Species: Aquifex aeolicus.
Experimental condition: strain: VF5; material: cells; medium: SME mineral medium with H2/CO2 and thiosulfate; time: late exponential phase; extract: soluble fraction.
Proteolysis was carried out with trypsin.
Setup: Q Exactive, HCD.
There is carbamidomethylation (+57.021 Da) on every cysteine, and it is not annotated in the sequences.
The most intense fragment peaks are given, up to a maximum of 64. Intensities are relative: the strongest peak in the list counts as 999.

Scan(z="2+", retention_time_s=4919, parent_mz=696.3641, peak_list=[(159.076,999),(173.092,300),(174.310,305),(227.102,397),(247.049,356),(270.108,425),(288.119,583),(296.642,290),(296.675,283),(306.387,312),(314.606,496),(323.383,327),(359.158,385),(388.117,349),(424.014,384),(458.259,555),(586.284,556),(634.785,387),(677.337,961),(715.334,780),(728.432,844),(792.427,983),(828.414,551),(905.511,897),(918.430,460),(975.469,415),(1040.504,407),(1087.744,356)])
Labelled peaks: 173.09 = b2 | 270.11 = b3-H2O | 288.12 = b3 | 359.16 = b4 | 728.43 = y8-CH4SO | 792.43 = y8 | 905.51 = y9
First choice: ATDAQIGALVM(ox)GTK
Confidence: fairly confident, 90%
Competing matches: none
Mods: oxidation on M11; Molecular formula: C58H102N16O21S; Theoretical neutral mass: 1390.7126 Da; Protein's organism: Aquifex aeolicus; Order taken from the database: A1-T2, G7-K14